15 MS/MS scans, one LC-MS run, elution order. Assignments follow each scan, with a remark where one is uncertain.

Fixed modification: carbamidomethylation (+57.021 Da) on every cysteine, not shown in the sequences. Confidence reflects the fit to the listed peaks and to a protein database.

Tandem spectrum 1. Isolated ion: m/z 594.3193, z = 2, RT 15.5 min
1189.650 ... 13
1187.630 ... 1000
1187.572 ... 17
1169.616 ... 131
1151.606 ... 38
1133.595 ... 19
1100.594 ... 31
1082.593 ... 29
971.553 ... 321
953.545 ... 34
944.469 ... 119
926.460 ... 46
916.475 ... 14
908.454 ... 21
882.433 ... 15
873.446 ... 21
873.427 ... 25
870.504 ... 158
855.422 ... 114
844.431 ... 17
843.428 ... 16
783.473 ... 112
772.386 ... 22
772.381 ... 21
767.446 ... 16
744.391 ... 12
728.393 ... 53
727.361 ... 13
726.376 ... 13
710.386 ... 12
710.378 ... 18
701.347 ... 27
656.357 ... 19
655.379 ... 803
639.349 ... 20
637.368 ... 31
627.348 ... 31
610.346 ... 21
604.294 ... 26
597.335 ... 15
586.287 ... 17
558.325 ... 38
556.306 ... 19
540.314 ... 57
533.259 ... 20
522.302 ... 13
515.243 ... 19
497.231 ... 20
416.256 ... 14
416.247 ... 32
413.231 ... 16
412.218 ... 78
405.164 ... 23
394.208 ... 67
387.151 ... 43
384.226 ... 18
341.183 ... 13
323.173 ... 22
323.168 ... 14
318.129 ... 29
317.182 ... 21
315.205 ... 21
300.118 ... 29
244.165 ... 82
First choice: SETSKPAATAPK
Chance of being right: 99%
Close rivals: none found
Identified fragments: 244.165 = y2+, 300.118 = b3-H2O+, 315.205 = y3+, 317.182 = internal TSK, 318.129 = b3+, 341.183 = internal PAAT, 384.226 = internal SKPA, 387.151 = b4-H2O+, 405.164 = b4+, 412.218 = internal PAATA, 416.247 = y4+, 515.243 = b5-H2O+, 533.259 = b5+, 540.314 = y6-H2O+, 558.325 = y6+, 637.368 = y7-H2O+, 655.379 = y7+, 701.347 = b7+, 744.391 = a8+, 772.386 = b8+, 783.473 = y8+, 855.422 = b9-H2O+, 870.504 = y9+, 873.427 = b9+, 916.475 = a10+, 926.460 = b10-H2O+, 944.469 = b10+, 953.545 = y10-H2O+, 971.553 = y10+, 1082.593 = y11-H2O+, 1100.594 = y11+, 1187.630 = p+

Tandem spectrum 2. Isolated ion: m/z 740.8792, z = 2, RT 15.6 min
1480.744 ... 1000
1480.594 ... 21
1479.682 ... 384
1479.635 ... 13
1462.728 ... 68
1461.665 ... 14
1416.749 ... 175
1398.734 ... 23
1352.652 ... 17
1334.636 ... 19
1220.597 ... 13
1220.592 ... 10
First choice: TSM[Oxidation]REIVSGKDNK
Chance of being right: 60%
Close rivals: something else (40%)
Identified fragments: 1220.592 = b11+, 1334.636 = b12+, 1480.744 = p+

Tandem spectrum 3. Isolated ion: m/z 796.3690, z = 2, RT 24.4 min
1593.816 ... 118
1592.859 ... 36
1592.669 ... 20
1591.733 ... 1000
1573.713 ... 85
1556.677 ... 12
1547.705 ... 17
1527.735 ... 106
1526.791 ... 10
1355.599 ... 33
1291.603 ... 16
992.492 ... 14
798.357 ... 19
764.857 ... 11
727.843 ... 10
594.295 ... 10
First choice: HVTM[Oxidation]DGNNLGFTGGR
Chance of being right: 90%
Close rivals: none found
Identified fragments: 594.295 = y6+, 727.843 = y14++, 992.492 = y10+, 1291.603 = y13-CH4SO+, 1355.599 = y13+, 1591.733 = p+

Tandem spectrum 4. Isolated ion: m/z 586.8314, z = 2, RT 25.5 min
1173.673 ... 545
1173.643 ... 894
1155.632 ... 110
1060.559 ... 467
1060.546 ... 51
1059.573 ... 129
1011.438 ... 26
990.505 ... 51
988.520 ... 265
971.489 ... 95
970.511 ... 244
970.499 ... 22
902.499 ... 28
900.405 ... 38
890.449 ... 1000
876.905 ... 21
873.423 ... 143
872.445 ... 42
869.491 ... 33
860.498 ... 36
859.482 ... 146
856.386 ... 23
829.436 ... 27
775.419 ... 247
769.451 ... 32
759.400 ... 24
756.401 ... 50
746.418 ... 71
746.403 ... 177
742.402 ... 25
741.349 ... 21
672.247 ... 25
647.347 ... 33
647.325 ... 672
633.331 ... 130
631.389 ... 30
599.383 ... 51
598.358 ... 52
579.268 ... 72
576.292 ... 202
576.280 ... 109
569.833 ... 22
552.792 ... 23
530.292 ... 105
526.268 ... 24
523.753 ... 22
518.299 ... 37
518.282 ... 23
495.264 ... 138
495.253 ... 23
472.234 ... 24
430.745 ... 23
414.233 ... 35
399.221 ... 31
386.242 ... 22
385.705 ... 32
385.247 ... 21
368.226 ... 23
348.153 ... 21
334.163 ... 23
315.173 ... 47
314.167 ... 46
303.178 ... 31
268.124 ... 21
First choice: IAELLDDQKK
Chance of being right: 99%
Close rivals: none found
Identified fragments: 314.167 = b3+, 386.242 = y3-NH3+, 518.299 = y4+, 530.292 = y9++, 633.331 = y5+, 746.403 = y6+, 859.482 = y7+, 970.511 = y8-H2O+, 971.489 = y8-NH3+, 988.520 = y8+, 1059.573 = y9+

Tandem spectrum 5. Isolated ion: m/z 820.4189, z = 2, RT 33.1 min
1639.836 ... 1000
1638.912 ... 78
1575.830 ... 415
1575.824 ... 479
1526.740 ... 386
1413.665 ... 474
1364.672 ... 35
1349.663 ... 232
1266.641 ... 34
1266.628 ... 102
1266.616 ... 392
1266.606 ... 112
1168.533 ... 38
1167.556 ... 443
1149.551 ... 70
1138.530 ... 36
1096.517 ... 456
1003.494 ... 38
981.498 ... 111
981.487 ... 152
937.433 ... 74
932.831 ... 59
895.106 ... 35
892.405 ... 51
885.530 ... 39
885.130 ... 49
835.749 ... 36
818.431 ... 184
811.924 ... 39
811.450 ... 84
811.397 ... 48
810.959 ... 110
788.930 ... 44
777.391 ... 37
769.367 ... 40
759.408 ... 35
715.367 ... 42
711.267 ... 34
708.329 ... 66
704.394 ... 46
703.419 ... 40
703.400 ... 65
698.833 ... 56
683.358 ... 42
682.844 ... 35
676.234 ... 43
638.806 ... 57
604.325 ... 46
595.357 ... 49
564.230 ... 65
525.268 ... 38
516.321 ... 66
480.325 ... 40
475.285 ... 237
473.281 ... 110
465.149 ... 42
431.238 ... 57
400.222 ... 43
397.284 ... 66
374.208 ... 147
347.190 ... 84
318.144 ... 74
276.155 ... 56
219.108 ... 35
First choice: LLM[Oxidation]VADYDVEKAEK
Chance of being right: 99%
Close rivals: none found
Identified fragments: 276.155 = y2+, 347.190 = y3+, 374.208 = b3+, 473.281 = b4+, 475.285 = y4+, 604.325 = y5+, 638.806 = b11-NH3++, 682.844 = b12++, 703.400 = y6+, 811.397 = p-H2O++, 818.431 = y7+, 937.433 = b8+, 981.487 = y8+, 1096.517 = y9+, 1149.551 = y10-H2O+, 1167.556 = y10+, 1266.616 = y11+, 1349.663 = y12-CH4SO+, 1364.672 = b12+, 1413.665 = y12+, 1526.740 = y13+

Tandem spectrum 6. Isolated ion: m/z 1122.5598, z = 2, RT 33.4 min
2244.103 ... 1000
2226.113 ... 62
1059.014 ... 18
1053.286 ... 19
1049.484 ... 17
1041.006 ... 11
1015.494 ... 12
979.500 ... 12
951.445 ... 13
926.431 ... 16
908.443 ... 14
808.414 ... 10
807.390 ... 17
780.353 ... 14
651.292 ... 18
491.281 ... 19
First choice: TLEKDGYTAVQLGFDDKSEK
Chance of being right: 90%
Close rivals: none found
Identified fragments: 491.281 = y4+, 807.390 = b7+, 908.443 = b8+, 1015.494 = y18++, 1041.006 = b19-NH3++, 1049.484 = b19++, 2244.103 = p+

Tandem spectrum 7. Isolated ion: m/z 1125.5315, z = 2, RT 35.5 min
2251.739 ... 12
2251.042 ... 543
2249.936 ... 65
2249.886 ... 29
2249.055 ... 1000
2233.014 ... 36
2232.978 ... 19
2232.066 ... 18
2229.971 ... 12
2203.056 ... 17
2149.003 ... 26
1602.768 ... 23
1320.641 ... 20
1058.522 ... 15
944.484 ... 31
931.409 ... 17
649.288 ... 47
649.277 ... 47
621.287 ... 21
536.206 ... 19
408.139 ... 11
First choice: YEDQIPANPSISYTLHNCK
Chance of being right: 60%
Close rivals: something else (40%)
Identified fragments: 408.139 = b3+, 536.206 = b4+, 621.287 = a5+, 649.288 = b5+, 931.409 = b8+

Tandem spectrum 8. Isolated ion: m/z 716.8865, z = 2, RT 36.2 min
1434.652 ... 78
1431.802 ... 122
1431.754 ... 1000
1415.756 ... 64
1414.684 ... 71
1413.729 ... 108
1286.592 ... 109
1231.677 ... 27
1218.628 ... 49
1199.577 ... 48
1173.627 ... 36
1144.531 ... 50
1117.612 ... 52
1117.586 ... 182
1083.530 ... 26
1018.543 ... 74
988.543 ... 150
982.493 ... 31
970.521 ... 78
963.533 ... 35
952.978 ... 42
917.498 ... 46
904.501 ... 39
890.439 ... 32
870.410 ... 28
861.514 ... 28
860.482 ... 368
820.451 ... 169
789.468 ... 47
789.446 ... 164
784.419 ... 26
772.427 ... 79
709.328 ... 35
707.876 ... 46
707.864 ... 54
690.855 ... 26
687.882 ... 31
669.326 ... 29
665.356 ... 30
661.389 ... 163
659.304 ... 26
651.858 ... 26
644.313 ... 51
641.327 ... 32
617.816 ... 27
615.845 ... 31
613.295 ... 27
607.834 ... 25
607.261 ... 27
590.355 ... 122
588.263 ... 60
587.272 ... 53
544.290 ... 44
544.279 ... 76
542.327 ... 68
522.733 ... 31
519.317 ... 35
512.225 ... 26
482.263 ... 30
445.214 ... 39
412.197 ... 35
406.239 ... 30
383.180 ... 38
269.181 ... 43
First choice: MALEQAQAALSTAK
Chance of being right: 90%
Close rivals: none found
Identified fragments: 445.214 = b4+, 519.317 = y5+, 590.355 = y6+, 615.845 = y12++, 644.313 = b6+, 661.389 = y7+, 707.876 = p-H2O++, 772.427 = y8-NH3+, 789.446 = y8+, 860.482 = y9+, 970.521 = y10-H2O+, 988.543 = y10+, 1117.586 = y11+

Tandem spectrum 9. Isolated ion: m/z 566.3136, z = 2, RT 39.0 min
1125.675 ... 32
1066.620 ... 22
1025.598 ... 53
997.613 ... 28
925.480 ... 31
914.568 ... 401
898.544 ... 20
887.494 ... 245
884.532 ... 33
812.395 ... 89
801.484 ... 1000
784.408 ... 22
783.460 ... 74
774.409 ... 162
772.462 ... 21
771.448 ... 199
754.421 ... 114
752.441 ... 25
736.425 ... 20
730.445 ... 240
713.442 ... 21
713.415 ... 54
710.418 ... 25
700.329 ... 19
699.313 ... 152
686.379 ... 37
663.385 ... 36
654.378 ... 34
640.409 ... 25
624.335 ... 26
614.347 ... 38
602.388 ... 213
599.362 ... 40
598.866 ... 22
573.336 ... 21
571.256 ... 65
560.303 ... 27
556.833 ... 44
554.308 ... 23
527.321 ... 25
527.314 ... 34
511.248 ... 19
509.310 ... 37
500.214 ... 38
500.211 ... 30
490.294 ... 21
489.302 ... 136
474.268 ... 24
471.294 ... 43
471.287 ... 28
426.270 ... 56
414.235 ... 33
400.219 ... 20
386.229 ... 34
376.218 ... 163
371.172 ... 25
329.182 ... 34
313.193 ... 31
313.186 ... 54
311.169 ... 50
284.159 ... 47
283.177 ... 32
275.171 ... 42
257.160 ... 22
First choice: MIISNVIADR
Chance of being right: 99%
Close rivals: none found
Identified fragments: 474.268 = y4+, 573.336 = y5+, 754.421 = b7-NH3+, 771.448 = b7+, 774.409 = y7+, 887.494 = y8+
Likely co-fragmented peptide: NTIAQILTQK, charge 2, m/z 565.33; its peaks: 275.171 = y2+, 329.182 = b3+, 376.218 = y3+, 400.219 = b4+, 489.302 = y4+, 602.388 = y5+, 730.445 = y6+, 801.484 = y7+, 914.568 = y8+

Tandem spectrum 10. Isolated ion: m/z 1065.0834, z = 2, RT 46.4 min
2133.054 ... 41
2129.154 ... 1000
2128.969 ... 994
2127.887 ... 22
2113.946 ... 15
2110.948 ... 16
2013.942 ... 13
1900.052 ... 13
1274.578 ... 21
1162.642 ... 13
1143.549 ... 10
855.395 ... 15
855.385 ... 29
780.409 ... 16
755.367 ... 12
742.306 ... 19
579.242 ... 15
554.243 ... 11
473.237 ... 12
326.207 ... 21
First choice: TQDKPGQVLPVVITVYEDK
Chance of being right: 90%
Close rivals: none found
Identified fragments: 473.237 = b4+, 554.243 = y4+, 755.367 = b7+, 1162.642 = y10+, 1900.052 = y17+, 2129.154 = p+
Likely co-fragmented peptide: DKGYDYIMDANSSAFIYR, charge 2, m/z 1064.99; its peaks: 579.242 = b5+, 742.306 = b6+, 855.395 = b7+, 1143.549 = y10+, 1274.578 = y11+, 2013.942 = y17+

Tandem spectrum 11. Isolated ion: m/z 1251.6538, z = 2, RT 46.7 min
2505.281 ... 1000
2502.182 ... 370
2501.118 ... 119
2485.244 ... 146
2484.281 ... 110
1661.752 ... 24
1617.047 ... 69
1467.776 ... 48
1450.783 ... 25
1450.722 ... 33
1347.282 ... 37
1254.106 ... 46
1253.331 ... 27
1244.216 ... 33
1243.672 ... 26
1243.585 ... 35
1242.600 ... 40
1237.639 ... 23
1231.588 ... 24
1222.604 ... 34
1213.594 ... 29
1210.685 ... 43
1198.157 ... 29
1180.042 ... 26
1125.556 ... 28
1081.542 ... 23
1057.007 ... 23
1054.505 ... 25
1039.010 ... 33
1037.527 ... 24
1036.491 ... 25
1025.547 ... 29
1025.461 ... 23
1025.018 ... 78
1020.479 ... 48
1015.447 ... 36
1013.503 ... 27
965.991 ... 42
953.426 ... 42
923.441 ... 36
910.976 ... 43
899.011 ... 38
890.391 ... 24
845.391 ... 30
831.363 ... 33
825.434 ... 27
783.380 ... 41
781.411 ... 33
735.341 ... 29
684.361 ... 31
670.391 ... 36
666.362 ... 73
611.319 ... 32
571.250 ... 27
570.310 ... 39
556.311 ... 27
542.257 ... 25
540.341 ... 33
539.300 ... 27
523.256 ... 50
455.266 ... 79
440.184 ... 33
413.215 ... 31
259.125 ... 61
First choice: NNIITQPWSPLGNGNAGLLEHEK
Chance of being right: 90%
Close rivals: none found
Identified fragments: 259.125 = y2-NH3+, 413.215 = y3+, 455.266 = b4+, 542.257 = y4+, 556.311 = b5+, 666.362 = b6-H2O+, 684.361 = b6+, 781.411 = b7+, 825.434 = y7+

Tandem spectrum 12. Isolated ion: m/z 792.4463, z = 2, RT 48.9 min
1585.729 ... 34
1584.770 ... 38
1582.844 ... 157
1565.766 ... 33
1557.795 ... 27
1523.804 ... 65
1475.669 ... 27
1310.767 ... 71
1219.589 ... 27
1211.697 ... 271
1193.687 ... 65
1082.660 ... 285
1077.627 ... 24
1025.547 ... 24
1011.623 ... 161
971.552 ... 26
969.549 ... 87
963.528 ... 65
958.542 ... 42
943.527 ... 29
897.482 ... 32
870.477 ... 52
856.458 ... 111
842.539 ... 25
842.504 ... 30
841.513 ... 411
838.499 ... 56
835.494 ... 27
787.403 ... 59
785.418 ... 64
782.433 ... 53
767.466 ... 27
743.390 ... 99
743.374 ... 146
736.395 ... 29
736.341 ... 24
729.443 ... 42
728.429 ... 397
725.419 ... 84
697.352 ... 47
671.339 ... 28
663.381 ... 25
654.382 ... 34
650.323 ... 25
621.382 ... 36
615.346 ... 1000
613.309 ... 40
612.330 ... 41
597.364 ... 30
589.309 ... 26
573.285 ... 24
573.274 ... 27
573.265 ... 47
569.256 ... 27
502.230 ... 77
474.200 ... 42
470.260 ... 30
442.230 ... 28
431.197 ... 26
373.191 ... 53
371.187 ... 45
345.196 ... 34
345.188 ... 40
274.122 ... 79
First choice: EFIPKIIHSESKR
Chance of being right: 85%
Close rivals: something else (15%)
Identified fragments: 589.309 = b10-NH3++, 615.346 = b5+, 728.429 = b6+, 743.374 = y6+, 841.513 = b7+, 856.458 = y7+, 969.549 = y8+

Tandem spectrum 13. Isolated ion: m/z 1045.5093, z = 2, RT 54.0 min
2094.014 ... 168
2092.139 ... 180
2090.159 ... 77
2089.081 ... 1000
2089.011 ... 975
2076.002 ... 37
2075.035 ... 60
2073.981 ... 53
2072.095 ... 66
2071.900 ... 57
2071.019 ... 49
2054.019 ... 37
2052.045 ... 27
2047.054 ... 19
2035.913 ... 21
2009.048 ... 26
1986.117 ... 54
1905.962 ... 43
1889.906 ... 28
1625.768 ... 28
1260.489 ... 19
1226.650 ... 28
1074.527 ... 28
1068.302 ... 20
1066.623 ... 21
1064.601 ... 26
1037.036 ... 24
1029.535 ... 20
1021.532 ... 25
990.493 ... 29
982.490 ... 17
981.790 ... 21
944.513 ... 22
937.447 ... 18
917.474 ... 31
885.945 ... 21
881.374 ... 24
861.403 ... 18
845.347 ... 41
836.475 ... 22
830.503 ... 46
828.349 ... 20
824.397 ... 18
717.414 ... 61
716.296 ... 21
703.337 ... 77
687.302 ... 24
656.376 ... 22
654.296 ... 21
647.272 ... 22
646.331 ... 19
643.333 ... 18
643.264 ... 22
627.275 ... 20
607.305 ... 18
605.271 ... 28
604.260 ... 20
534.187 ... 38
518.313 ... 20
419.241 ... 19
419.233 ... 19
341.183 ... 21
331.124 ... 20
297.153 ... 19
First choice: ISMGEESEYAYLATVDALK
Chance of being right: 90%
Close rivals: none found
Identified fragments: 647.272 = b6+, 716.296 = b7-H2O+, 717.414 = y7+, 830.503 = y8+, 845.347 = b8-H2O+, 1064.601 = y10+, 1889.906 = y17+

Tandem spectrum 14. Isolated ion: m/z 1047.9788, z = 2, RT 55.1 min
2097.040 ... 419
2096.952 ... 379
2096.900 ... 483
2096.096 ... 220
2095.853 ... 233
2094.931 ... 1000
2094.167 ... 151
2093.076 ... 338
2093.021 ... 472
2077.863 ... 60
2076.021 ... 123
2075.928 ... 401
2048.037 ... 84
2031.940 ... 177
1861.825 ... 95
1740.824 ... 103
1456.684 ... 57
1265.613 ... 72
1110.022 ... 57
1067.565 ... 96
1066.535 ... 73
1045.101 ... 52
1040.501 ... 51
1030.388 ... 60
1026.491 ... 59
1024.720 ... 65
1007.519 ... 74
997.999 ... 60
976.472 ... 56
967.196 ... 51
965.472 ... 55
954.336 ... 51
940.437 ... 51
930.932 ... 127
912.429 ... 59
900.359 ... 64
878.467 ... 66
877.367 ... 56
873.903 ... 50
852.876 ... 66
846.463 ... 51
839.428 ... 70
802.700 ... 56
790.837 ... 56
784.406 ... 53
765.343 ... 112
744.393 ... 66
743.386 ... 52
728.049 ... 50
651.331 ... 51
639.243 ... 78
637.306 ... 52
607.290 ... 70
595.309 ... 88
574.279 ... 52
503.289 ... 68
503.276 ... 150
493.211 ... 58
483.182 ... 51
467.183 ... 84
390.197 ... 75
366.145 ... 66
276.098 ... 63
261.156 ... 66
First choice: SFQEM[Oxidation]FNESTDFIINEK
Chance of being right: 90%
Close rivals: none found
Identified fragments: 390.197 = y3+, 503.276 = y4+, 639.243 = b5+, 878.467 = y7+, 900.359 = b7+, 930.932 = y15++, 1066.535 = y9+, 1456.684 = y12+, 2094.931 = p+

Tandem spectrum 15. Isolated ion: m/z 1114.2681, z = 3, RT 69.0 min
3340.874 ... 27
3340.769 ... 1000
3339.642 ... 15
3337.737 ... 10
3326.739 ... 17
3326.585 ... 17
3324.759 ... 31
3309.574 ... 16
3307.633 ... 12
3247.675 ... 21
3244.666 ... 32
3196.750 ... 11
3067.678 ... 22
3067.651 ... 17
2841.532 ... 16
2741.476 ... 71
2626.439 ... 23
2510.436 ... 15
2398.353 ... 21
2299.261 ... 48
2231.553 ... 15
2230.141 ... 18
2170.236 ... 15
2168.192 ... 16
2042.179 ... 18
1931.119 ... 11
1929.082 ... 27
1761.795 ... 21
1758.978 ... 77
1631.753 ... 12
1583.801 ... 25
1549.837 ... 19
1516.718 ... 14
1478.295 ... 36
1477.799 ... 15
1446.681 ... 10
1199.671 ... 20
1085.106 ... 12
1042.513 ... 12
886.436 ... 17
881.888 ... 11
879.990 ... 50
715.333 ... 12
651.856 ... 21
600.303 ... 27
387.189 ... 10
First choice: GSEINVDDIVEQLGLPLFVKPNQSGSSLGISK
Chance of being right: 90%
Close rivals: none found
Identified fragments: 387.189 = b4+, 600.303 = b6+, 651.856 = y13++, 715.333 = b7+, 879.990 = y17++, 1042.513 = b10+, 1199.671 = y23++, 1477.799 = y28++, 1478.295 = y28++ isotope, 1758.978 = y17+, 1929.082 = y19+, 2042.179 = y20+, 2170.236 = y21+, 2299.261 = y22+, 2398.353 = y23+, 2626.439 = y25+, 2741.476 = y26+, 3067.678 = y29+, 3196.750 = y30+, 3340.769 = p+

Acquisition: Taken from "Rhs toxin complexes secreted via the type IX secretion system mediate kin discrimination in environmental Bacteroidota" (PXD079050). The sample was sourced from Chryseobacterium nematophagum. Experimental condition: material: culture supernatant (secreted proteins); time: overnight culture; extract: TCA precipitation. The proteins underwent trypsin digestion. The mass spectrometer used for acquisition was timsTOF HT.